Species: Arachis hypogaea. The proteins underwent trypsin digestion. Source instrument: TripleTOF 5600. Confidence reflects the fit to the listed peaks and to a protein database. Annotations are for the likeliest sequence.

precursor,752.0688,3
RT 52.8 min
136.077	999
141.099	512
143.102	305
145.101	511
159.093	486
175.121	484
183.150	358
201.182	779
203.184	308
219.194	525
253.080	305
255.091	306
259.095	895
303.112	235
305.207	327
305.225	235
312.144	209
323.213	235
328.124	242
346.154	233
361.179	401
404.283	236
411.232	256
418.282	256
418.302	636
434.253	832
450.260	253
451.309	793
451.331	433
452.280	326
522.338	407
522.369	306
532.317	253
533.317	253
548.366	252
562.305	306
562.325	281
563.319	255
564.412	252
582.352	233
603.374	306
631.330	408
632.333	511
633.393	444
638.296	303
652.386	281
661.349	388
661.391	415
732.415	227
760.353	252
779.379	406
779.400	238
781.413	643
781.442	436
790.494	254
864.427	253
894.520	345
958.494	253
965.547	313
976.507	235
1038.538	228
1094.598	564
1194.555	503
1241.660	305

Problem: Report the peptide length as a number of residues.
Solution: Residue count: 14.

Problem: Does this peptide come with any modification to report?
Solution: Yes. On the peptide: an iTRAQ 8-plex tag on the N-terminus and an iTRAQ 8-plex tag on K14.

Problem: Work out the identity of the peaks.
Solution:
y1 451.309
b1 418.302
b3 652.386
b4 781.442
b5 894.520
b6 965.547
b7 1094.598
b8 1241.660
y3-NH3 633.393
immonium Y 136.077

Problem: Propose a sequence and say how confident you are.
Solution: (itraq8)-LYAEIAEFYAEQAK(itraq8)
Estimated confidence: near certain, 99%

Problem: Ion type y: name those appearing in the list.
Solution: y1.